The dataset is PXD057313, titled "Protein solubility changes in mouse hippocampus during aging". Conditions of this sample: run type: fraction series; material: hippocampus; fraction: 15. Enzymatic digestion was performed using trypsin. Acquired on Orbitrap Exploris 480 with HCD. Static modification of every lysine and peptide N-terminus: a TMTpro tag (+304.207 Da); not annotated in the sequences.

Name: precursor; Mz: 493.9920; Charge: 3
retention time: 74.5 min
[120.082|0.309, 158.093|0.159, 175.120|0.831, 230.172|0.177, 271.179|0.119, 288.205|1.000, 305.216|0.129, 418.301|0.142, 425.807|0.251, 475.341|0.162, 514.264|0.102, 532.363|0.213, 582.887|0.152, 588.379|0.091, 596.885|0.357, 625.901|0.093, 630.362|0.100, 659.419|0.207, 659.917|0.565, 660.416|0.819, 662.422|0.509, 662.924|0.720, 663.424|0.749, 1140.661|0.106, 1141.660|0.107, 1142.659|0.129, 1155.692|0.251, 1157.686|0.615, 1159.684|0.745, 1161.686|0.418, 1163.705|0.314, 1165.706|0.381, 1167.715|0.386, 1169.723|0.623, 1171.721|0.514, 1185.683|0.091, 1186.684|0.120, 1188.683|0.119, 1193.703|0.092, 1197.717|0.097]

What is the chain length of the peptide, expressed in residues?
The peptide is 7 residues long.

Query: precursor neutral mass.
Neutral mass = 3 × (m/z − 1.00728) = 1478.954 Da.

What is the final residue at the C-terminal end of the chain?
R, arginine.

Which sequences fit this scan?
LKVNELR - 99%

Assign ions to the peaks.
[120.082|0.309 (?), 158.093|0.159 (y1-NH3), 175.120|0.831 (y1), 230.172|0.177 (?), 271.179|0.119 (y2-NH3), 288.205|1.000 (y2), 305.216|0.129 (cleaved tag), 418.301|0.142 (b1), 425.807|0.251 (b2²⁺), 475.341|0.162 (b3²⁺), 514.264|0.102 (y4-NH3), 532.363|0.213 (b4²⁺), 582.887|0.152 (?), 588.379|0.091 (?), 596.885|0.357 (b5²⁺), 625.901|0.093 (?), 630.362|0.100 (y5), 659.419|0.207 (?), 659.917|0.565 (?), 660.416|0.819 (?), 662.422|0.509 (?), 662.924|0.720 (?), 663.424|0.749 (?), 1140.661|0.106 (?), 1141.660|0.107 (?), 1142.659|0.129 (?), 1155.692|0.251 (?), 1157.686|0.615 (?), 1159.684|0.745 (?), 1161.686|0.418 (?), 1163.705|0.314 (?), 1165.706|0.381 (?), 1167.715|0.386 (?), 1169.723|0.623 (?), 1171.721|0.514 (?), 1185.683|0.091 (?), 1186.684|0.120 (?), 1188.683|0.119 (?), 1193.703|0.092 (?), 1197.717|0.097 (?)]

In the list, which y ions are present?
y1, y2 and y5.

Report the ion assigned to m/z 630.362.
m/z 630.362 = y5; the last 5 residues (VNELR), charge 1+.

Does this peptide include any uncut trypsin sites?
The number of missed sites is 1: after K2.